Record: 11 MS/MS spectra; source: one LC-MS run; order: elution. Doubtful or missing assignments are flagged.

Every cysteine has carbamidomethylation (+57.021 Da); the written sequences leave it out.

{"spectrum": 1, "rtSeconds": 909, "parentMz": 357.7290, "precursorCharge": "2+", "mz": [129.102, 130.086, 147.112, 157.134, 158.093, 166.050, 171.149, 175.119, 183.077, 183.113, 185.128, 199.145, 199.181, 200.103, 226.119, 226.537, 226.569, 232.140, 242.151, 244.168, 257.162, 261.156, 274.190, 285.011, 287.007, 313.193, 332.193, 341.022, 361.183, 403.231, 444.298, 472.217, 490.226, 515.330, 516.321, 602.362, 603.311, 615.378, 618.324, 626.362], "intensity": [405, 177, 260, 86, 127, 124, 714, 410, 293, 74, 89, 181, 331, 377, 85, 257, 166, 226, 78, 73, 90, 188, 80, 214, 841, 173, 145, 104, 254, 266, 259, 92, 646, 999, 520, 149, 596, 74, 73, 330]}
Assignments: y_1-H2O (129.102), y_1-NH3 (130.086), y_1 (147.112), a_2 (171.149), b_2 (199.145), y_2 (261.156), y_3 (332.193), y_4 (403.231), y_5 (516.321), y_6 (615.378)
Ranked matches: {"VVIAANK": "high"}
PTMs: none | Precursor mass error: -0.2 ppm | Bonds covered: 6 of 6 | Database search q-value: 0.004 | Order not shown by the fragments: none

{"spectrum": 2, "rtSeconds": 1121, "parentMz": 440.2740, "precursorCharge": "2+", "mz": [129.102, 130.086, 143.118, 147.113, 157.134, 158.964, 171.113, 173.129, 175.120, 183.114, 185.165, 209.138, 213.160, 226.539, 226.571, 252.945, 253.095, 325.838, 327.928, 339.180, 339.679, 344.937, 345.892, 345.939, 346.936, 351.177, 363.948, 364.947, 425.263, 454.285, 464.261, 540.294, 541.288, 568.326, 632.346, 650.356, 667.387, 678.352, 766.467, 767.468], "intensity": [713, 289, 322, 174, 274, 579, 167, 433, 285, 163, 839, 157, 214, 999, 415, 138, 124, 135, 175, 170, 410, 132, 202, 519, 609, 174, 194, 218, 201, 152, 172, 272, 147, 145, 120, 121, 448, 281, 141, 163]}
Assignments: y_1-H2O (129.102), y_1-NH3 (130.086), y_1 (147.113), a_2 (185.165), b_2 (213.160), int. VNH (351.177), y_4 (454.285), y_5 (568.326), y_6-NH3 (650.356), y_6 (667.387), y_7 (766.467)
Ranked matches: {"LVVNHLGK": "high"}
PTMs: none | Precursor mass error: -0.4 ppm | Bonds covered: 5 of 7 | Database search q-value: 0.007 | Order not shown by the fragments: H5-G7

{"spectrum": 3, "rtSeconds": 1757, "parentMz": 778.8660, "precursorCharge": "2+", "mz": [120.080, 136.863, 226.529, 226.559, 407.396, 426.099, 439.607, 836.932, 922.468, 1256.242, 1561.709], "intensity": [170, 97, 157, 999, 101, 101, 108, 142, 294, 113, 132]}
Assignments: F immonium (120.080), y_8 (922.468)
Ranked matches: {"QTEFEPQQGTTYK": "low"}

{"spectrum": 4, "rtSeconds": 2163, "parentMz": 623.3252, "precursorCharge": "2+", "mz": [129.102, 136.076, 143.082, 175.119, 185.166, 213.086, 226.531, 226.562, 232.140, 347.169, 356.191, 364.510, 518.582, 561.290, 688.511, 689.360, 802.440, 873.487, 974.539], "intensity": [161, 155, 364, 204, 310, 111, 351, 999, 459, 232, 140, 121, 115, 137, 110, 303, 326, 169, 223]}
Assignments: none
Ranked matches: unknown

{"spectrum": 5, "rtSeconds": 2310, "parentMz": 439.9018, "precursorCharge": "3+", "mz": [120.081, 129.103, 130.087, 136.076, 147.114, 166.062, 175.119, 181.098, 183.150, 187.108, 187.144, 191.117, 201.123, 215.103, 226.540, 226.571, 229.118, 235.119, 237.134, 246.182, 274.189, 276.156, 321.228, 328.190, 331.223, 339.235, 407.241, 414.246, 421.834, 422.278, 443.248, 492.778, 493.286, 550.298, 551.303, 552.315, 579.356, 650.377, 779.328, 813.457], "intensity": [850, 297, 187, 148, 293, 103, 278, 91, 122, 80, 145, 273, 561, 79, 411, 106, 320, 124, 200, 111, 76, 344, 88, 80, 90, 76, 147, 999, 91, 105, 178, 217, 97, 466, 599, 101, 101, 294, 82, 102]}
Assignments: F immonium (120.081), y_1 (175.119), a_2 (191.117), y_2 (331.223), y_7^2 (443.248), y_8^2 (492.778), y_9^2 (550.298)
Ranked matches: {"AFDVLTNPERR": "moderate"}

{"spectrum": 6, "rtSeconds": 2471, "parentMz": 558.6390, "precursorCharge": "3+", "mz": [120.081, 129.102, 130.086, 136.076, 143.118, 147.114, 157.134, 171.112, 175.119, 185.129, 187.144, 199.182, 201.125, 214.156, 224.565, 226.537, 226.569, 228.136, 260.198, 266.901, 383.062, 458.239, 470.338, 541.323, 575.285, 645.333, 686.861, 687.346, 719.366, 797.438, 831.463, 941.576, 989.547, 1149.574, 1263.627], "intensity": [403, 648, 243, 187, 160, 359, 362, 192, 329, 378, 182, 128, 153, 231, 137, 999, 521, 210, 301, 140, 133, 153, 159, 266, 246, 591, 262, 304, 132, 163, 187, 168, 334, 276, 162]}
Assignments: a_2 (157.134), y_1 (175.119), b_2 (185.129), y_10^2 (575.285), y_12-H2O^2 (686.861), y_12-NH3^2 (687.346), y_7 (831.463), y_9 (989.547), y_10 (1149.574)
Ranked matches: {"LAVQICSATADKLQR": "high"}
PTMs: only the fixed ones | Precursor mass error: +1.3 ppm | Bonds covered: 5 of 14 | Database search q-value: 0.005 | Order not shown by the fragments: L1-A2, V3-I5, S7-A8, T9-Q14

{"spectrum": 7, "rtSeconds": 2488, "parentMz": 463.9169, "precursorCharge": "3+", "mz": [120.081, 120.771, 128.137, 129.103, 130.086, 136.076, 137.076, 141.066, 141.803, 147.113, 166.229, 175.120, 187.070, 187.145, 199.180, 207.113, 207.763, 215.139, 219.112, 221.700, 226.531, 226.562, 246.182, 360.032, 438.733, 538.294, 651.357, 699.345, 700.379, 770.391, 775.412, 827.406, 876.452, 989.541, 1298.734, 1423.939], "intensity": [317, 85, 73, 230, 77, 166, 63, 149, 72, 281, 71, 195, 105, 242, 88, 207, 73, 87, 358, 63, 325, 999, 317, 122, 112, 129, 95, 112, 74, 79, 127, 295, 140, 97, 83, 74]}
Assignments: y_1-H2O (129.103), y_1-NH3 (130.086), Y immonium (136.076), y_1 (147.113), b_2 (187.070), y_8^2 (438.733), y_6-H2O (700.379), y_7 (775.412), y_8 (876.452), y_9 (989.541)
Ranked matches: {"ADTILTGHYLASK": "high"}
PTMs: none | Precursor mass error: -0.8 ppm | Bonds covered: 5 of 12 | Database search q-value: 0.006 | Order not shown by the fragments: A1-D2, T3-I4, G7-S12

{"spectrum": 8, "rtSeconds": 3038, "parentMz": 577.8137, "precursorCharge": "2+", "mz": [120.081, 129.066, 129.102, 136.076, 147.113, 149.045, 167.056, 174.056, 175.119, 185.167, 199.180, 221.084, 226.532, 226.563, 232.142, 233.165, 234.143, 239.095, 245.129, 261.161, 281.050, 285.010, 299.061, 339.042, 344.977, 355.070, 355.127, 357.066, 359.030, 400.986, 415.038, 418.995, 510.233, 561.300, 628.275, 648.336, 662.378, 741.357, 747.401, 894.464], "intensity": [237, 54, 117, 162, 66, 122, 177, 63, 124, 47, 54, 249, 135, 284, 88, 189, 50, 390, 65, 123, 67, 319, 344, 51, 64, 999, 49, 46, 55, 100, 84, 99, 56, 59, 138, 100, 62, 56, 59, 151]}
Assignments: F immonium (120.081), y_1-H2O (129.102), y_1 (147.113), a_2 (233.165), b_2 (261.161), y_6 (648.336), y_7 (747.401), y_8 (894.464)
Ranked matches: {"IFFVTNNATK": "high"}
PTMs: none | Precursor mass error: -0.3 ppm | Bonds covered: 4 of 9 | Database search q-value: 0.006 | Order not shown by the fragments: I1-F2, T5-T9

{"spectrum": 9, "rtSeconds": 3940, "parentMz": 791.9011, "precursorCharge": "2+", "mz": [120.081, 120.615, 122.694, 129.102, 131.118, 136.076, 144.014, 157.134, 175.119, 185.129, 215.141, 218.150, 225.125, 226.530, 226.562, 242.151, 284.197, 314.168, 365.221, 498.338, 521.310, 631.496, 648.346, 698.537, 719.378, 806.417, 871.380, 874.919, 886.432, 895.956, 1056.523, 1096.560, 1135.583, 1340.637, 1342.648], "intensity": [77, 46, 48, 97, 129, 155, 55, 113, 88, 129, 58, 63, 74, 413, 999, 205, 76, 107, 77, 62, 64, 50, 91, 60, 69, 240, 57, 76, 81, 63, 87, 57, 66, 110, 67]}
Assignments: none
Ranked matches: no reliable match

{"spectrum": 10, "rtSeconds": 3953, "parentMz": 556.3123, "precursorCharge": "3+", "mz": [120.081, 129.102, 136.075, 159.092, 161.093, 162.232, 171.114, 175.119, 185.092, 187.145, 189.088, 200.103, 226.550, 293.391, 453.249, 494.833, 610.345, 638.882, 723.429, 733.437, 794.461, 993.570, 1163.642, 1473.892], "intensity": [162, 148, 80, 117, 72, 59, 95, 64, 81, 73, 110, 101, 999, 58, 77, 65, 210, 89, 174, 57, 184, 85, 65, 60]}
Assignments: none
Ranked matches: no peptide assigned

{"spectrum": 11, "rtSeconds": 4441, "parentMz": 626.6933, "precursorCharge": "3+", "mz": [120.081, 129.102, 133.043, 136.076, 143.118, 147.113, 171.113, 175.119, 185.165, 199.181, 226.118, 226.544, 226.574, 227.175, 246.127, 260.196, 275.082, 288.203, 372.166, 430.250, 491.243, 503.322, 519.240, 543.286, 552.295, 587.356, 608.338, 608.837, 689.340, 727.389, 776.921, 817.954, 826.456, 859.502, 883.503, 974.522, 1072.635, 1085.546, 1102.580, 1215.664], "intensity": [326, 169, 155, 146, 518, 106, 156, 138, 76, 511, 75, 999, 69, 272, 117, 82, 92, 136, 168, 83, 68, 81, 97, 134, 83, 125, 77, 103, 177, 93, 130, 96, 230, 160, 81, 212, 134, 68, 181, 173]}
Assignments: y_1-H2O (129.102), y_1 (147.113), a_2 (199.181), b_2 (227.175), y_2 (260.196), y_5 (503.322), y_13^2 (727.389), y_14^2 (776.921), y_15^2 (826.456), y_10 (1072.635)
Ranked matches: {"ILVVDEHSQQLLGSVLK": "high"}
PTMs: none | Precursor mass error: -2.2 ppm | Bonds covered: 7 of 16 | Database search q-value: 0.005 | Order not shown by the fragments: D5-H7, S8-L12, G13-V15

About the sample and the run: Derived from Fomitopsis pinicola. Digestion enzyme: trypsin. Instrument | Orbitrap Exploris 480.